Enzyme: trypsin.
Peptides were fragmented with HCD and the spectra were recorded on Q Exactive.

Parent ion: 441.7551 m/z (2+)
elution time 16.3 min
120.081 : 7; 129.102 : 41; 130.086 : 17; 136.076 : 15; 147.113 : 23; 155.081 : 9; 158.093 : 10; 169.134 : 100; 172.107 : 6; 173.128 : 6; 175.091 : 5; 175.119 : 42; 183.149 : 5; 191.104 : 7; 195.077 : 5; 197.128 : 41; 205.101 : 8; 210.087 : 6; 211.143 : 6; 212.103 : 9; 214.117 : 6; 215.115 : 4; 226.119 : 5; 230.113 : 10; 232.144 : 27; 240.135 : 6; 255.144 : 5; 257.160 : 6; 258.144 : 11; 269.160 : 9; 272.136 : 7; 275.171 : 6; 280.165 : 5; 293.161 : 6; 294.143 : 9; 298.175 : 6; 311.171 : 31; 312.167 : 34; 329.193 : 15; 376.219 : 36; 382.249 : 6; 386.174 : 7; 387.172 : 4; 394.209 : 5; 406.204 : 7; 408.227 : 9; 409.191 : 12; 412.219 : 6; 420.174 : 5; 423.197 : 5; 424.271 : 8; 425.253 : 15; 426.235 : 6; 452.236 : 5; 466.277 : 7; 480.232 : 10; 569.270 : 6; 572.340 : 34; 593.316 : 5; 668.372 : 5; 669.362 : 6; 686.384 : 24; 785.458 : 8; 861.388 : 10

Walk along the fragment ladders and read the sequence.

Precursor at m/z 441.7551 and 2+, hence neutral mass 881.496 Da.

Here is the y series, read from the C-terminus and starting from water plus a proton (19.018):
y1 147.113: +128.095 = K
y2 275.171: +128.058 = Q
y3 376.219: +101.048 = T
y5 572.340: +196.121 = a mass that would fit P + V
y6 686.384: +114.044 = N
y7 785.458: +99.074 = V
Step from the final y ion to the whole peptide (MH+): 97.04 = P

From the N-terminus, the b series, with one proton (1.007) as its origin:
b2 197.128: +196.121 = a mass that would fit P + V
b3 311.171: +114.043 = N
b4 408.227: +97.056 = P

The complement of y 376.219 lies 99.06 from b 408.227: V

The spectrum matches PVNPVTQK, whose calculated mass is 881.497 Da.

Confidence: 0.99
Marked peaks:
mz,ion
147.113,y1
275.171,y2
376.219,y3
572.340,y5
686.384,y6
785.458,y7
197.128,b2
311.171,b3
408.227,b4
129.102,y1-H2O
130.086,y1-NH3
257.160,y2-H2O
258.144,y2-NH3
668.372,y6-H2O
669.362,y6-NH3
293.161,b3-H2O
294.143,b3-NH3
169.134,a2
212.103,internal-NP
214.117,internal-VN
230.113,internal-TQ
280.165,internal-PVT-H2O
298.175,internal-PVT
412.219,internal-NPVT
426.235,internal-PVTQ